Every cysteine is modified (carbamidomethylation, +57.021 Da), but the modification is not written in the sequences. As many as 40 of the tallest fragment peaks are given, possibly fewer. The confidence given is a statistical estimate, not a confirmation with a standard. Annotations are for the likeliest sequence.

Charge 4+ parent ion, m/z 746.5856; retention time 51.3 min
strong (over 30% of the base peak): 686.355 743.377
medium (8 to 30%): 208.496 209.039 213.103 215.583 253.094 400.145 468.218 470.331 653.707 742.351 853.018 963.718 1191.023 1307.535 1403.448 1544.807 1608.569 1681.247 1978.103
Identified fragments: 686.355 (y7) | 743.377 (y8 +G) | 742.351 (y16^2) | 400.145 (b5-18) | 468.218 (PAAGGN internal)
Peptide call: SEGGSPGDTGPTCTPVPAAGGNCLGPTQGGAR 60%
Neutral mass: 2982.313 Da

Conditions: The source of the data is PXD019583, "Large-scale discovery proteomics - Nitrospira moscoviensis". The origin of the sample is Nitrospira moscoviensis. Sample details: run type: fraction series; strain: M-1; genome: NZ_CP011801.1; material: cells; medium: NOB mineral salts medium with nitrite; setting: membrane bioreactor, steady state; extract: soluble protein fraction, high pH reversed-phase fractionated; fraction: high pH fraction 8. Digested with trypsin. Instrument: Q Exactive.